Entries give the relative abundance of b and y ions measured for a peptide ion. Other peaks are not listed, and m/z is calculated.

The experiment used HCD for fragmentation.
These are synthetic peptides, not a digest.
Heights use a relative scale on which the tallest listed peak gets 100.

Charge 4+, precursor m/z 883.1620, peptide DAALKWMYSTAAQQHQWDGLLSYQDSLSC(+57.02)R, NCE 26
* 175.119 -> 12 y1
* 187.071 -> 5 b2
* 258.108 -> 14 b3
* 335.150 -> 11 y2
* 371.193 -> 12 b4
* 422.182 -> 52 y3
* 433.195 -> 9 y7++
* 499.287 -> 6 b5
* 514.727 -> 18 y8++
* 535.266 -> 17 y4
* 558.243 -> 9 y9++
* 614.785 -> 10 y10++
* 622.298 -> 45 y5
* 655.316 -> 5 b12++
* 685.367 -> 7 b6
* 719.345 -> 6 b13++
* 730.334 -> 10 b19+++
* 737.325 -> 100 y6
* 816.407 -> 12 b7
* 834.734 -> 7 b22+++
* 865.383 -> 87 y7
* 915.933 -> 9 b16++
* 979.471 -> 8 b8
* 1008.973 -> 9 b17++
* 1028.447 -> 32 y8
* 1066.486 -> 21 b18++
* 1066.503 -> 21 b9
* 1094.997 -> 51 b19++
* 1115.479 -> 51 y9
* 1151.539 -> 48 b20++
* 1208.081 -> 17 b21++
* 1228.563 -> 12 y10
* 1251.597 -> 15 b22++

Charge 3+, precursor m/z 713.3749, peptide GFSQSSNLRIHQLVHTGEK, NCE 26
* 147.113 -> 17 y1
* 205.097 -> 25 b2
* 292.129 -> 12 b3
* 434.225 -> 13 y4
* 614.315 -> 8 b11++
* 670.352 -> 14 y6
* 678.344 -> 22 b12++
* 772.936 -> 13 y13++
* 783.436 -> 16 y7
* 784.421 -> 10 b14++
* 816.452 -> 31 y14++
* 859.968 -> 100 y15++
* 911.495 -> 8 y8
* 923.998 -> 29 y16++
* 967.514 -> 68 y17++
* 996.506 -> 23 b18++

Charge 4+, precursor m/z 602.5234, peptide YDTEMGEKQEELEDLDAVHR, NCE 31
* 175.119 -> 28 y1
* 241.645 -> 5 y4++
* 279.098 -> 50 b2
* 312.178 -> 33 y2
* 355.701 -> 18 y6++
* 380.145 -> 7 b3
* 411.246 -> 25 y3
* 413.214 -> 14 y7++
* 477.736 -> 7 y8++
* 482.283 -> 47 y4
* 509.188 -> 4 b4
* 534.278 -> 17 y9++
* 597.310 -> 100 y5
* 598.799 -> 6 y10++
* 710.394 -> 27 y6
* 748.674 -> 6 y19+++
* 791.397 -> 13 y13++
* 825.421 -> 52 y7
* 884.429 -> 21 y15++
* 949.949 -> 17 y16++
* 954.464 -> 34 y8
* 1067.548 -> 7 y9

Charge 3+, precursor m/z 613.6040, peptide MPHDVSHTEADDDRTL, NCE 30
* 132.102 -> 8 y1
* 229.101 -> 13 b2
* 366.159 -> 16 b3
* 389.251 -> 24 y3
* 402.677 -> 20 b7++
* 403.188 -> 11 y7++
* 453.200 -> 18 b8++
* 481.186 -> 7 b4
* 504.278 -> 64 y4
* 517.722 -> 12 b9++
* 518.233 -> 20 y9++
* 586.763 -> 16 y10++
* 619.305 -> 34 y5
* 630.279 -> 16 y11++
* 667.287 -> 8 b6
* 668.267 -> 7 b12++
* 679.813 -> 19 y12++
* 734.332 -> 39 y6
* 737.326 -> 64 y13++
* 804.346 -> 9 b7
* 805.369 -> 92 y7
* 805.856 -> 100 y14++
* 854.382 -> 65 y15++
* 934.411 -> 66 y8
* 1035.459 -> 46 y9
* 1172.518 -> 9 y10
* 1259.550 -> 8 y11
* 1473.645 -> 6 y13

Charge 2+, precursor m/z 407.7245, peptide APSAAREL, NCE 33
* 132.102 -> 6 y1
* 169.097 -> 9 b2
* 256.129 -> 2 b3
* 372.206 -> 27 y7++
* 417.246 -> 2 y3
* 488.283 -> 12 y4
* 559.320 -> 27 y5
* 646.352 -> 100 y6
* 743.405 -> 11 y7